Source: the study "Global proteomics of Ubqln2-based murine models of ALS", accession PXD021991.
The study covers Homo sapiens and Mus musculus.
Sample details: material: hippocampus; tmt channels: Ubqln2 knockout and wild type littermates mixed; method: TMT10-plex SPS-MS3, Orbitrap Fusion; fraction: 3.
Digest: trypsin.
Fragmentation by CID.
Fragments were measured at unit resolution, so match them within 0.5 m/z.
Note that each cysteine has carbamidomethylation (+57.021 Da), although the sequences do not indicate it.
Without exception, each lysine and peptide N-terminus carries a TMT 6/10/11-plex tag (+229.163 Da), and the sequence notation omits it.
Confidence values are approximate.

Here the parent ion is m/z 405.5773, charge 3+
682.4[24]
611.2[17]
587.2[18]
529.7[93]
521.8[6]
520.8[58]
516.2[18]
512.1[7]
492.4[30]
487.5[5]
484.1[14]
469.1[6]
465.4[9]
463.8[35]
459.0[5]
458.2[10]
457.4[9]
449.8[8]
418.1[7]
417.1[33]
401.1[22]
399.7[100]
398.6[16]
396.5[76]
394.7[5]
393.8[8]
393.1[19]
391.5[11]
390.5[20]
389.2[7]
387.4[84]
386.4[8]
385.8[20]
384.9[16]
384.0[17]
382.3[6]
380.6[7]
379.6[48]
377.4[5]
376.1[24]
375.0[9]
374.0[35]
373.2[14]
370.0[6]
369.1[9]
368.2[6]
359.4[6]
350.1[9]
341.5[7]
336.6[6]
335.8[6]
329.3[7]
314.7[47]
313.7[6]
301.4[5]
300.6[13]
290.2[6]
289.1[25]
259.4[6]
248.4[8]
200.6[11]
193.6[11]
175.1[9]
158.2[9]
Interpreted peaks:
175.1 → y1
193.6 → b1^2
289.1 → y3
314.7 → b3^2
417.1 → y4
418.1 → y4+i
463.8 → b6^2
492.4 → b7^2
516.2 → y5
520.8 → b8^2
587.2 → y6
611.2 → b3-NH3
Sequence: RLEAVQGGR
P(correct): 99%
Mods: only the fixed ones; Elemental formula: C48[13C]4H92N17[15N]O15; Theoretical neutral mass: 1213.7094 Da; Intensity explained: 26%; Taxon: Mus musculus